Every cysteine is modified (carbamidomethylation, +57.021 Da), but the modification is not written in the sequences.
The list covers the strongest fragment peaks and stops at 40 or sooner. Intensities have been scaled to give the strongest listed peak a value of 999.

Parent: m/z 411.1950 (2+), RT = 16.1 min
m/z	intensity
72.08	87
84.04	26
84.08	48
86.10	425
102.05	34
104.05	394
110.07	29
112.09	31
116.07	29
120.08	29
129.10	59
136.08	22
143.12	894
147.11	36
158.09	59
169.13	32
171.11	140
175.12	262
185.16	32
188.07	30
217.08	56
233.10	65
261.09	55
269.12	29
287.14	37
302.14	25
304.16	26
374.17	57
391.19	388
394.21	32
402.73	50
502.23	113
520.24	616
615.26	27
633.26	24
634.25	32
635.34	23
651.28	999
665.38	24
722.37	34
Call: GLMESER [firm]
Calculated mass: 820.3749 Da; Precursor mass error: +0.7 ppm; Intensity explained: 87%; Backbone bonds with an ion: 5 of 6; Observed mass: 820.375 Da
Fragment ions:
* 84.04 = E-H2O immonium
* 86.10 = L/I immonium
* 102.05 = E immonium
* 104.05 = M immonium
* 112.09 = R-NH3 immonium
* 143.12 = a2
* 158.09 = y1-NH3
* 171.11 = b2
* 175.12 = y1
* 217.08 = int ES
* 233.10 = int ME-CO
* 261.09 = int ME
* 287.14 = y2-NH3
* 304.16 = y2
* 374.17 = y3-NH3
* 391.19 = y3
* 502.23 = y4-H2O
* 520.24 = y4
* 633.26 = y5-H2O
* 634.25 = y5-NH3
* 651.28 = y5

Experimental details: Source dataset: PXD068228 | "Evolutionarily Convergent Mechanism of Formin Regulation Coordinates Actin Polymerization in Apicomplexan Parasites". Sample: Toxoplasma gondii ME49. Sample conditions: strain: ME49; extract: in-gel tryptic digest. Protease for the digest: trypsin. Instrument for these spectra: Orbitrap Eclipse.